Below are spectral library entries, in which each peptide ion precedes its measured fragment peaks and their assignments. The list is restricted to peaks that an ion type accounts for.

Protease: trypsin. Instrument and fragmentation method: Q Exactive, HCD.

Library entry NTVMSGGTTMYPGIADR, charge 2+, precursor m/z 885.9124
-----
ion 175.1191: 64.4 (y1)
ion 188.1031: 26.1 (a2)
ion 198.0875: 55.2 (b2-18)
ion 216.0980: 74.2 (b2)
ion 219.0798: 6.0 (internal MS)
ion 268.1655: 5.9 (internal PGI)
ion 287.1713: 13.4 (a3)
ion 297.1559: 57.3 (b3-18)
ion 298.1400: 6.4 (b3-17)
ion 315.1663: 48.9 (b3)
ion 339.2028: 5.9 (internal PGIA)
ion 361.1831: 20.9 (y3)
ion 454.2300: 11.6 (internal PGIAD)
ion 531.2890: 10.2 (y5)
ion 611.3145: 17.2 (y6-17)
ion 628.3416: 100.0 (y6)
ion 774.3793: 7.1 (y7-17)
ion 791.4048: 34.9 (y7)
ion 922.4451: 26.6 (y8)
ion 1023.4921: 30.1 (y9)
ion 1124.5408: 16.1 (y10)
ion 1181.5631: 23.2 (y11)
ion 1238.5839: 49.9 (y12)
ion 1307.6050: 10.0 (y13-18)
ion 1325.6166: 76.1 (y13)
ion 1438.6453: 7.3 (y14-18)
ion 1456.6571: 58.4 (y14)
ion 1555.7279: 8.7 (y15)
-----
Certainty: 99%